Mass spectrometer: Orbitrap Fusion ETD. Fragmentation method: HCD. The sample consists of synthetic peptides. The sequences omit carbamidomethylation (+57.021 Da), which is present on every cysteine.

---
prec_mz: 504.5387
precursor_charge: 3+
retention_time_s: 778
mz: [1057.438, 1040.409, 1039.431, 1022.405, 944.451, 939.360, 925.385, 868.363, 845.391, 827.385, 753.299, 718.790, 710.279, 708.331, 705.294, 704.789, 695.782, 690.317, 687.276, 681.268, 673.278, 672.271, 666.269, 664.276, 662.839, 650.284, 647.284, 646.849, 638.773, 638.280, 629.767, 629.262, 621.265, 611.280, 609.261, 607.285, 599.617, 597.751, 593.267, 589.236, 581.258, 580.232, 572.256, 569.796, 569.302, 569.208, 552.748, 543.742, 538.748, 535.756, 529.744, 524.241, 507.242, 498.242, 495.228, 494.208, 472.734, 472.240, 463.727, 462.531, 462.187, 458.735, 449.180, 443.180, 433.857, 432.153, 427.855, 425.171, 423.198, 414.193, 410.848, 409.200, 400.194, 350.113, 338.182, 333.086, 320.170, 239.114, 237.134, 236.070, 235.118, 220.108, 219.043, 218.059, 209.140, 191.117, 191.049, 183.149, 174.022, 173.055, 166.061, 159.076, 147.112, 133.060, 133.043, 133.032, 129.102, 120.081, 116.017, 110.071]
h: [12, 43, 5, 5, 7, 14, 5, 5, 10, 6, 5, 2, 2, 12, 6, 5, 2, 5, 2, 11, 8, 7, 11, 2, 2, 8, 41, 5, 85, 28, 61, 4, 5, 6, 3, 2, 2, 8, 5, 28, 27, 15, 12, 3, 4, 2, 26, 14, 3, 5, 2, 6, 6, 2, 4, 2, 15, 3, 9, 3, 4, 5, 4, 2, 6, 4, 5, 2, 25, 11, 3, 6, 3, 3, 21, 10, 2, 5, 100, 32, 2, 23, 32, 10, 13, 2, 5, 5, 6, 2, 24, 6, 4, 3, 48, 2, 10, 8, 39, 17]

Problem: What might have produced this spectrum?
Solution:
1) VHTGESPHVCGDCG (0.99)

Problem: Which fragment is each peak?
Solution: H immonium (110.071), C(cam) immonium (133.043), internal TG (159.076), internal GD (173.055), a2 (209.140), y2-H2O (218.059), internal PH (235.118), y2 (236.070), b2 (237.134), internal HT (239.114), b3-H2O (320.170), y3-H2O (333.086), b3 (338.182), b8-H2O++ (414.193), b8++ (423.198), internal HTGE (425.171), internal VCGD (432.153), b9-H2O++ (463.727), b9++ (472.734), b5 (524.241), b10-H2O++ (543.742), b10++ (552.748), b11-H2O++ (572.256), b11++ (581.258), b6-H2O (593.267), b6 (611.280), b12-H2O++ (629.767), b12++ (638.773), internal PHVCGD (666.269), b7-H2O (690.317), b7 (708.331), b13++ (718.790), b8-H2O (827.385), b8 (845.391), b9 (944.451)

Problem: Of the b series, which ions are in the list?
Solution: b2, b3, b5, b6, b7, b8, b9, b10, b11, b12 and b13.

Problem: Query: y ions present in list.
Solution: y2.

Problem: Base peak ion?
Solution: m/z 237.134 is b2: the first 2 residues (VH), charge 1+.

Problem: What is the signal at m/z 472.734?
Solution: The ion at m/z 472.734 is b9++, corresponding to the first 9 residues (VHTGESPHV), charge 2+.